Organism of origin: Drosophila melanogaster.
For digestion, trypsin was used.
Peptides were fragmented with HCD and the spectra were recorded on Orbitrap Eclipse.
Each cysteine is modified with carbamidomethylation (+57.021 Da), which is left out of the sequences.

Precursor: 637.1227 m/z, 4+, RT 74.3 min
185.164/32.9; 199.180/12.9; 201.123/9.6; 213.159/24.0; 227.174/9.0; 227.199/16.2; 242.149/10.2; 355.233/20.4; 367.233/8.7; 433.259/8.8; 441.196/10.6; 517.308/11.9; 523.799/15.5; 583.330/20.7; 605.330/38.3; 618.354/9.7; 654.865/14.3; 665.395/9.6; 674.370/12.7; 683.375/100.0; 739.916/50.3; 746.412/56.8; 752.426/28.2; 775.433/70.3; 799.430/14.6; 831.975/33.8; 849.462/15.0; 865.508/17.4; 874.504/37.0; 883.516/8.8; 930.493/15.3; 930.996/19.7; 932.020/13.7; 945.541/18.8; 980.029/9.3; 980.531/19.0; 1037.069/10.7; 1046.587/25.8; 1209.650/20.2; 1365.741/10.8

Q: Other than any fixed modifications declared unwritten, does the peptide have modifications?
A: No reportable modification.

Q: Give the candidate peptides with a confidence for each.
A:
1) VLTAAGGLSLLALGVYTAKGATGVVSR - 99%

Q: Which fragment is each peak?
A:
y14(2+)	683.375
y16(2+)	775.433
y8	746.412
y15(2+)	739.916
y12(2+)	605.330
y9	874.504
y17(2+)	831.975
a2	185.164
b9-H2O	752.426
y11	1046.587
b2	213.159
int. LALG	355.233
y12	1209.650
y10	945.541
b10-H2O	865.508
y11(2+)	523.799
y13(2+)	654.865
int. LL-CO	199.180
y14-H2O(2+)	674.370
y5	517.308
y14	1365.741
int. ALG	242.149
y6	618.354
b8-H2O	665.395
int. LS	201.123
int. LL	227.174
b10	883.516
b4-H2O	367.233

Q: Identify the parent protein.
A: ATPase family AAA domain-containing protein 3A homolog (bor, Q9VEX6), residues 253 to 279.